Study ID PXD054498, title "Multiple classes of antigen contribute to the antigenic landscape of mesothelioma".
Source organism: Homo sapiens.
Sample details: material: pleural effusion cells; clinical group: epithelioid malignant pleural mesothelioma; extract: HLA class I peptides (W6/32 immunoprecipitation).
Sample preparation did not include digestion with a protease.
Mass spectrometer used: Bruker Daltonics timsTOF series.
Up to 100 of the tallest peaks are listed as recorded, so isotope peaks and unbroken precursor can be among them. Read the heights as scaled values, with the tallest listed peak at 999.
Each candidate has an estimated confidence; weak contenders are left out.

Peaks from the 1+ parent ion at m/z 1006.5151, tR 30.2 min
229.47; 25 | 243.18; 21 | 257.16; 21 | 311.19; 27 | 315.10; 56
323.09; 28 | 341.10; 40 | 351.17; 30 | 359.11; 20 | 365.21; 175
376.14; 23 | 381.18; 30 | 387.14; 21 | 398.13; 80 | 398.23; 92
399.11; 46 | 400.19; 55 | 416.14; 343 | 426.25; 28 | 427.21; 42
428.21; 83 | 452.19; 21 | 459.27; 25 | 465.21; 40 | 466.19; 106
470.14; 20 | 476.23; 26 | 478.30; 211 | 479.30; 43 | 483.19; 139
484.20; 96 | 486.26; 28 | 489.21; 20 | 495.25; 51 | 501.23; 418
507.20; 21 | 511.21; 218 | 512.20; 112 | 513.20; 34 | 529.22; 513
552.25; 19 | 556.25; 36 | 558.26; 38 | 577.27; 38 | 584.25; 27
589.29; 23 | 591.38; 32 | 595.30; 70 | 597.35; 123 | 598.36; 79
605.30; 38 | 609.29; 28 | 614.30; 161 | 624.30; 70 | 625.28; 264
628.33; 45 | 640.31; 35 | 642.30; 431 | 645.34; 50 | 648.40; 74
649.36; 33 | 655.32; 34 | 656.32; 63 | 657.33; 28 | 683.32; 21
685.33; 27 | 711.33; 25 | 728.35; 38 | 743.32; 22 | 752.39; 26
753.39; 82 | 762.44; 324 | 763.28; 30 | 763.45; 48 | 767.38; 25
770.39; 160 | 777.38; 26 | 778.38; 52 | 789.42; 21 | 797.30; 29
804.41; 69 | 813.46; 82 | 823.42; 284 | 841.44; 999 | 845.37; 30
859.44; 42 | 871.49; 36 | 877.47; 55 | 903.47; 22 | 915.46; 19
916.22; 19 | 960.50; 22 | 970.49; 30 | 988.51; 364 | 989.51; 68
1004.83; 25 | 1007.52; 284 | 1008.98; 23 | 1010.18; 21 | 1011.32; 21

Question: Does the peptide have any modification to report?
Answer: No modifications to list.

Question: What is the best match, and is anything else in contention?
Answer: EDNGIIKAF
Chance of being right: 0.99

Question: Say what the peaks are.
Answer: y3 (365.21), y4 (478.30), y5 (591.38), y6 (648.40), y7 (762.44), y8 (877.47), b3 (359.11), b4 (416.14), b5 (529.22), b6 (642.30), b7 (770.39), b8 (841.44), y8-H2O (859.44), b4-H2O (398.13), b4-NH3 (399.11), b5-H2O (511.21), b5-NH3 (512.20), b6-H2O (624.30), b6-NH3 (625.28), b7-H2O (752.39), b8-H2O (823.42), a5 (501.23), a6 (614.30), precursor-H2O (988.51), int(NGII) (398.23), y4 isotope (479.30), b5-NH3 isotope (513.20), y7 isotope (763.45), precursor-H2O isotope (989.51)